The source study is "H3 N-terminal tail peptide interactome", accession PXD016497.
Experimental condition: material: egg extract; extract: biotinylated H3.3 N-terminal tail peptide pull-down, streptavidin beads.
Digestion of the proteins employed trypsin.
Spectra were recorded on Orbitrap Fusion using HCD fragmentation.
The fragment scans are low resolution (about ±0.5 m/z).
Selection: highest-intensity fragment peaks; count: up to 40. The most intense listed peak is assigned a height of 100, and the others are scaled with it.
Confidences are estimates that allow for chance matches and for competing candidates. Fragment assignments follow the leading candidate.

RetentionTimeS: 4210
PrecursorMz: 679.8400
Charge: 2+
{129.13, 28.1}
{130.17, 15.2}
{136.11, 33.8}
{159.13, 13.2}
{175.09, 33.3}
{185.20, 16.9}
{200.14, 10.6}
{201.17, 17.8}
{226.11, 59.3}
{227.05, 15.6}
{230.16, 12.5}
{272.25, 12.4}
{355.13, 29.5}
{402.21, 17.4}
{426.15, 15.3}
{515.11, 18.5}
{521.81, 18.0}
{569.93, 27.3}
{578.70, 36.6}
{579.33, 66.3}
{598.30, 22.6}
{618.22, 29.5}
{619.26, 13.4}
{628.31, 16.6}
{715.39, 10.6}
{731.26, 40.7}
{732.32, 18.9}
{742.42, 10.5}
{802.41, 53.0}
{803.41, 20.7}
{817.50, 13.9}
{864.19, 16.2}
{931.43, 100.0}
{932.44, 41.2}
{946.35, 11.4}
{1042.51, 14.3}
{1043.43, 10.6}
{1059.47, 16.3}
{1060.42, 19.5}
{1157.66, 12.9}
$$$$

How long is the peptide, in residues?
It contains 12 residues.

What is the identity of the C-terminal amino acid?
Arginine (R)

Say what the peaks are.
y1 +R at 175.09; y5 at 618.22; y6 +I at 731.26; y7 +A at 802.41; y7++ at 402.21; y8 +E at 931.43; y9 +Q at 1059.47; y10++ +P at 578.70; b6 at 628.31; y9-NH3 at 1042.51; y10-H2O++ at 569.93; y5 M+1 at 619.26; y6 M+1 at 732.32; y7 M+1 at 803.41; y8 M+1 at 932.44; y9-NH3 M+1 at 1043.43

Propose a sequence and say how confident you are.
SDPQEAINCLLR (very strong)